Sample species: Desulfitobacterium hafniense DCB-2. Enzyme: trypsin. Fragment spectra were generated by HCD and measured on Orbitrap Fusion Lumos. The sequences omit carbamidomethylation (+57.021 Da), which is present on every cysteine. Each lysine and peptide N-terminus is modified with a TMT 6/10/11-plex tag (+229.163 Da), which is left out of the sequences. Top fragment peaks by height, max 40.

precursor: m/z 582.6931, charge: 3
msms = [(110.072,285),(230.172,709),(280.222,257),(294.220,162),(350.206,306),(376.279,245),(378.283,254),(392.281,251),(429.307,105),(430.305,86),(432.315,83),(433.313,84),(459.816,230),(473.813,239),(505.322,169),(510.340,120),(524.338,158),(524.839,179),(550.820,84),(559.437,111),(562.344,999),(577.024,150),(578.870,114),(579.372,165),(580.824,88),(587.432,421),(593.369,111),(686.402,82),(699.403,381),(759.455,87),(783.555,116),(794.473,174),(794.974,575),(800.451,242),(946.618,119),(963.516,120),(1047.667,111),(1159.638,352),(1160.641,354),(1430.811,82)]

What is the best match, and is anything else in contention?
{"KPVYTHGEK": "99%"}

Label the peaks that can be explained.
Imm-H	110.072
cleaved tag	230.172
b1++	294.220
y4++	350.206
y1	376.279
b3++	392.281
b4++	473.813
y2	505.322
b5++	524.338
b5++ isotope	524.839
a1	559.437
y3	562.344
b1	587.432
y4	699.403
b3	783.555
y5	800.451
b4	946.618
y6	963.516
b5	1047.667
y8	1159.638
y8 isotope	1160.641